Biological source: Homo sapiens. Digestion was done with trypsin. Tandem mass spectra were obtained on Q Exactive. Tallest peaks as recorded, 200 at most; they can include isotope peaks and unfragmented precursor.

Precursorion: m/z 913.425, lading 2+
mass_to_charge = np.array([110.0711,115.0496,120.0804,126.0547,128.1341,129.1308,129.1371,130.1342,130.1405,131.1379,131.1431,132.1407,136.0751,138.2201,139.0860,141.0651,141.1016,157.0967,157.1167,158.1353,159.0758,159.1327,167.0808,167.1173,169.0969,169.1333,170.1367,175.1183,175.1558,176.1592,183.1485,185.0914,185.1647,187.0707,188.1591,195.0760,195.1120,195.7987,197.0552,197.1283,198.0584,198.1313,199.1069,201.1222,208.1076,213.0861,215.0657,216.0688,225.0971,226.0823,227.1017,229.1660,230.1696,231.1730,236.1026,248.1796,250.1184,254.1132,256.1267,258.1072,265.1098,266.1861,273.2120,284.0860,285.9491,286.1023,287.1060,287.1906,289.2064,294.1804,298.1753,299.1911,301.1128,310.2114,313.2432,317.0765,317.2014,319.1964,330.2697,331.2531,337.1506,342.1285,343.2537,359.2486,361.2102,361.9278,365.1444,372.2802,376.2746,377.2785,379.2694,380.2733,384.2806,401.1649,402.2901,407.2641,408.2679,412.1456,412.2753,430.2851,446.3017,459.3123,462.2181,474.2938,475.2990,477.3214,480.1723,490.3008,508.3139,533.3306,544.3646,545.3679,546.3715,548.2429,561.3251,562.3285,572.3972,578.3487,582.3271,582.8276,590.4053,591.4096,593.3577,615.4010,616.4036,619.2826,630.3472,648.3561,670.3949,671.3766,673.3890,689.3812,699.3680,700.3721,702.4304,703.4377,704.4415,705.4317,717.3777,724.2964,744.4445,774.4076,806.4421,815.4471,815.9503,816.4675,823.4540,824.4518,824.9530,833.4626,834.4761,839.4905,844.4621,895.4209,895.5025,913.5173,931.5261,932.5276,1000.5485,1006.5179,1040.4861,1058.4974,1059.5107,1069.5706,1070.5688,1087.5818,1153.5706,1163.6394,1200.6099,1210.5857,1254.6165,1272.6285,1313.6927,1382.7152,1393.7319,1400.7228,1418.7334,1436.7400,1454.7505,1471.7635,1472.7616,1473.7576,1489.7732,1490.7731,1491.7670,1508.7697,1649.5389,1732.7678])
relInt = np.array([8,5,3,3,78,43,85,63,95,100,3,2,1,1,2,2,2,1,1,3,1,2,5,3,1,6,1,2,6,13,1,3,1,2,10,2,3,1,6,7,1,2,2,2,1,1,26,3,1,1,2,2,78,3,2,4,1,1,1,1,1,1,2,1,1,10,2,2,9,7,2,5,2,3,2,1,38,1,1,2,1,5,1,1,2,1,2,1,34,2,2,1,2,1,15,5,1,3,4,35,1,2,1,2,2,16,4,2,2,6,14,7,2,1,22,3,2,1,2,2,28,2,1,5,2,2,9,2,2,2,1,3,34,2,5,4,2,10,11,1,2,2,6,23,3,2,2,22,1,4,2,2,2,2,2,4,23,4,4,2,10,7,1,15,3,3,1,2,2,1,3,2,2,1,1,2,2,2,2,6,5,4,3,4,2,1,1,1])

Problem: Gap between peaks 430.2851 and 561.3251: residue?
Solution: Subtraction gives 131.0400, which matches the residue mass of methionine (M) (131.0405).

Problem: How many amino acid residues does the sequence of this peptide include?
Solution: Peptide length = 11 residues.

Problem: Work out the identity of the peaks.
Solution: 376.2746 y1, 477.3214 y2, 590.4053 y3, 705.4317 y4, 834.4761 y5, 931.5261 y6, 317.2014 b1, 430.2851 b2, 561.3251 b3, 359.2486 y1-17, 459.3123 y2-18, 572.3972 y3-18, 816.4675 y5-18, 1000.5485 y7-98, 412.2753 b2-18, 630.3472 b4-98, 289.2064 a1, 402.2901 a2, 533.3306 a3, 342.1285 int. PED, 230.1696 intact tag, 128.1341 reporter, 129.1308 reporter, 129.1371 reporter, 130.1342 reporter, 130.1405 reporter, 131.1379 reporter, 131.1431 reporter, 132.1407 reporter 13C, 231.1730 intact tag 13C, 377.2785 y1 13C, 562.3285 b3 13C, 591.4096 y3 13C, 932.5276 y6 13C

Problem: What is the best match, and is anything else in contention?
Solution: [TMT6plex]-SLMS[Phospho]S[Phospho]PEDLTK[TMT6plex] [99%]

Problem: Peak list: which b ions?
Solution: b1, b2 and b3.

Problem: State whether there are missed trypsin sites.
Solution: No, none.

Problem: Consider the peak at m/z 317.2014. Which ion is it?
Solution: The peak at m/z 317.2014 is assigned to b1, which represents the first residue (S), charge 1+.